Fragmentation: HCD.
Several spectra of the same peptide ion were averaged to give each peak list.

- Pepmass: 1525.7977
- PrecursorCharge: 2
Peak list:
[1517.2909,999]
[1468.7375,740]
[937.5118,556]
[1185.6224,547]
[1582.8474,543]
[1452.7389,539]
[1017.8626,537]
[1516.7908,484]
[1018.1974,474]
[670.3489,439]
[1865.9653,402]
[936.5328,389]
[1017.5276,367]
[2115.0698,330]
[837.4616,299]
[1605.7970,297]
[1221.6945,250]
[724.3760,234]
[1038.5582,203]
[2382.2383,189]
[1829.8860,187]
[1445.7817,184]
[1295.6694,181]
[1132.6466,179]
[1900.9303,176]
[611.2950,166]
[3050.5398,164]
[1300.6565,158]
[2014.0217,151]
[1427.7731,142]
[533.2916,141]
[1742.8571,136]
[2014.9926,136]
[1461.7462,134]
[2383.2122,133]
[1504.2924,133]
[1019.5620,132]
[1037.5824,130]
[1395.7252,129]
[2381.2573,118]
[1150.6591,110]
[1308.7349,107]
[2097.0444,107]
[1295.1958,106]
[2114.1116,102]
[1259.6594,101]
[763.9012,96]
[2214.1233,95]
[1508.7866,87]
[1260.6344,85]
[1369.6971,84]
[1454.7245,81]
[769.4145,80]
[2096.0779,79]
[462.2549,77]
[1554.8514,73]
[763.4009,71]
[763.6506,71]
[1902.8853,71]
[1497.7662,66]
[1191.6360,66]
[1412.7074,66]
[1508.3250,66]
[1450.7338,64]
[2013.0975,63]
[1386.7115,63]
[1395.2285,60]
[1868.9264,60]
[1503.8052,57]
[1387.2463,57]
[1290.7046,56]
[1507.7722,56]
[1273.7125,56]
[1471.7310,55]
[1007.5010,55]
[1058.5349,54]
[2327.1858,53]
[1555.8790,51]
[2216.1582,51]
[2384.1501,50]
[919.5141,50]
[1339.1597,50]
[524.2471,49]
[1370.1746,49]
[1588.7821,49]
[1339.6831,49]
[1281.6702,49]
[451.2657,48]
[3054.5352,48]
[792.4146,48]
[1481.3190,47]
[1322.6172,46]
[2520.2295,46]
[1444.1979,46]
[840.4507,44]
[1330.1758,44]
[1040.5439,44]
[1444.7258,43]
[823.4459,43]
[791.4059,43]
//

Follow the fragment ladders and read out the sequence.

Precursor neutral mass is 3049.581 Da (m/z 1525.7977, charge state 2+).

y series | from C-terminus | start H2O + H+ (19.018):
y? 462.2549: +443.2371 = a stretch that the mass alone does not identify
y? 533.2916: +71.0367 = A
y? 670.3489: +137.0573 = H
y? 769.4145: +99.0656 = V
y? 840.4507: +71.0362 = A
y? 937.5118: +97.0611 = P
y? 1038.5582: +101.0464 = T
y? 1185.6224: +147.0642 = F
y? 1300.6565: +115.0341 = D
y? 1468.7375: +168.0810 = a gap consistent with A + P
y? 1605.7970: +137.0595 = H
y? 1742.8571: +137.0601 = H
y? 1829.8860: +87.0289 = S
y? 1900.9303: +71.0443 = A
y? 2014.0217: +113.0914 = L/I
y? 2115.0698: +101.0481 = T
y? 2214.1233: +99.0535 = V
From the end of the y ladder to the whole peptide (MH+): 836.46 = a stretch that the mass alone does not identify

b fragments, read from the N-terminus, starting with one proton (1.007):
b? 451.2657: +450.2584 = a stretch that the mass alone does not identify
b? 611.2950: +160.0293 = a gap consistent with C + G
b? 724.3760: +113.0810 = L/I
b? 837.4616: +113.0856 = L/I
b? 936.5328: +99.0712 = V
b? 1037.5824: +101.0496 = T
b? 1150.6591: +113.0767 = L/I
b? 1221.6945: +71.0354 = A
b? 1308.7349: +87.0404 = S
b? 1445.7817: +137.0468 = H
b? 1582.8474: +137.0657 = H
b? 1865.9653: +283.1179 = a gap consistent with P + W
b? 2381.2573: +515.2920 = a stretch that the mass alone does not identify

Result: {450.2584}{160.0293}LLVTLASHH{168.0810}DFTPAVHA{443.2371}, incomplete where a mass is shown. Any L could be I.

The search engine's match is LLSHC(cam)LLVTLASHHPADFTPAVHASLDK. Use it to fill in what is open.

- LLSH: calculated 450.259, observed 450.2584
- C(cam): calculated 160.031, observed 160.0293
- PA: calculated 168.090, observed 168.0810
- SLDK: calculated 443.238, observed 443.2371
Peptide mass: 3049.581 Da (calculated).

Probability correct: 0.99
Labelled peaks:
b4	451.2657
y4	462.2549
y5	533.2916
b5	611.2950
y6	670.3489
b6	724.3760
y7	769.4145
b7	837.4616
y8	840.4507
y9-H2O	919.5141
b8	936.5328
y9	937.5118
y19 2+	1007.5010
b9-H2O	1019.5620
b9	1037.5824
y10	1038.5582
b10-H2O	1132.6466
b10	1150.6591
y11	1185.6224
b11	1221.6945
b23 2+	1259.6594
b12-H2O	1290.7046
y12	1300.6565
b12	1308.7349
b26 2+	1395.2285
b26 2+ isotope	1395.7252
y26 2+	1412.7074
b13-H2O	1427.7731
b13	1445.7817
y14-H2O	1450.7338
b27 2+	1452.7389
y14	1468.7375
p-H2O 2+	1516.7908
p-NH3 2+	1517.2909
a14	1554.8514
a14 isotope	1555.8790
b14	1582.8474
y15-NH3	1588.7821
y15	1605.7970
y16	1742.8571
y17	1829.8860
b17	1865.9653
y18	1900.9303
y19	2014.0217
y19 isotope	2014.9926
b19-H2O	2096.0779
y20-H2O	2097.0444
b19	2114.1116
y20	2115.0698
y21	2214.1233
y22	2327.1858
b22	2381.2573
b22 isotope	2382.2383
b22 2nd isotope	2383.2122